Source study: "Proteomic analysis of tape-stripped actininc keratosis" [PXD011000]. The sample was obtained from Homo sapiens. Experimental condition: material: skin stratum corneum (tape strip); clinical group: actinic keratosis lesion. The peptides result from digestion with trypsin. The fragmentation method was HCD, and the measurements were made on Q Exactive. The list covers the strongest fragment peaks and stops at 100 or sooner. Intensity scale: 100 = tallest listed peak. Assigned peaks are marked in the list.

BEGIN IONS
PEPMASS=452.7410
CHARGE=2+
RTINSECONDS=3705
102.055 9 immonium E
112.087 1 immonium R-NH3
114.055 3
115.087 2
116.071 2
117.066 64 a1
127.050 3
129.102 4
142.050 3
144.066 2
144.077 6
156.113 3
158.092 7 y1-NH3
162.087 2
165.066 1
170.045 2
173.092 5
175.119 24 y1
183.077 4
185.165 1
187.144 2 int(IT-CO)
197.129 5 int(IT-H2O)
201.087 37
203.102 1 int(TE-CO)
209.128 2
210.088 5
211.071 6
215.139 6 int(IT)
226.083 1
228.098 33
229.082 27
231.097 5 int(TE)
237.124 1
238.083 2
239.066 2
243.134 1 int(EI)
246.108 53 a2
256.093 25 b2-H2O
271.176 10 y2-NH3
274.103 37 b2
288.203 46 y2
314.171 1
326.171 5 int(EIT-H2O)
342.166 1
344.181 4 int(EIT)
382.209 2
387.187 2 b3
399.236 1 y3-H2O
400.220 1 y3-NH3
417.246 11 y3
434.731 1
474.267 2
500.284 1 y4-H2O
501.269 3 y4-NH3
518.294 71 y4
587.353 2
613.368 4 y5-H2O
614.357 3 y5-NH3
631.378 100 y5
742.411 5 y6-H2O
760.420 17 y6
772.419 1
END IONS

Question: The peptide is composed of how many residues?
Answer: Peptide length = 7 residues.

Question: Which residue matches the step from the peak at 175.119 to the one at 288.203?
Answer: The separation is 113.084, consistent with leucine or isoleucine (L/I) at residue mass 113.084.

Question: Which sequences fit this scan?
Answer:
* [Carbamidomethyl]-SEITELR (confidence 0.85)
* other (confidence 0.15)

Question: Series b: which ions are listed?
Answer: b2 and b3.

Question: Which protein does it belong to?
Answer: Keratin, type I cytoskeletal 10 (KRT10, P13645), residues 363 to 369 (not unique: other genes encoding it, 1).